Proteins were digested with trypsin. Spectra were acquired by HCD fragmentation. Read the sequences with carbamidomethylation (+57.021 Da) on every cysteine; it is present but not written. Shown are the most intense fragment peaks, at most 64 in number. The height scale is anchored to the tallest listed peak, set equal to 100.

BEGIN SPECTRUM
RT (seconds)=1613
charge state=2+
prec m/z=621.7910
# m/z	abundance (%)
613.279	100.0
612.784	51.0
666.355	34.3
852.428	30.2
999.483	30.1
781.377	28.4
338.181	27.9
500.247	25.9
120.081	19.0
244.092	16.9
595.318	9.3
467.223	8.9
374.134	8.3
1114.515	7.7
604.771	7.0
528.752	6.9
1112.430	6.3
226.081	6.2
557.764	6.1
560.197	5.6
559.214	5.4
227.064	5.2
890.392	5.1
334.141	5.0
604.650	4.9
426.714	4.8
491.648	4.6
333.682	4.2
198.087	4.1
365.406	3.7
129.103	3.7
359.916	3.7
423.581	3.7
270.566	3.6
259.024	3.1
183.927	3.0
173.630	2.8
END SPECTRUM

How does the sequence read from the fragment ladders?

The neutral mass of the precursor (m/z 621.7910, 2+) is 1241.567 Da.

The y ladder begins at 19.018 (water plus a proton) and is read from the C-terminus:
y2 338.181: +319.163 = perhaps R + Y (order unknown)
y3 467.223: +129.042 = E
y4 595.318: +128.095 = K
y5 666.355: +71.037 = A
y6 781.377: +115.022 = D
y8 999.483: +218.106 = perhaps A + F (order unknown)
y9 1114.515: +115.032 = D
From the last y ion to the whole peptide (MH+): 128.06 = Q

From these steps alone: QD[218.106]DAKE[319.163].

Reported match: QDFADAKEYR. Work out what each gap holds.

218.106 Da is FA, whose residues add up to 218.106.
319.163 Da is YR, whose residues add up to 319.164.
Whole peptide: calculated 1241.568 Da, measured 1241.567.

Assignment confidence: almost certain
Interpreted peaks:
y_2	338.181
y_3	467.223
y_4	595.318
y_5	666.355
y_5^2	333.682
y_6	781.377
y_7^2	426.714
y_8	999.483
y_8^2	500.247
y_9	1114.515
y_9^2	557.764
b_2	244.092
b_2-18	226.081
b_2-17	227.064
b_3-17	374.134
b_5-18	559.214
b_5-17	560.197
prec-18^2	612.784
prec-17^2	613.279
int DFA	334.141
immonium F	120.081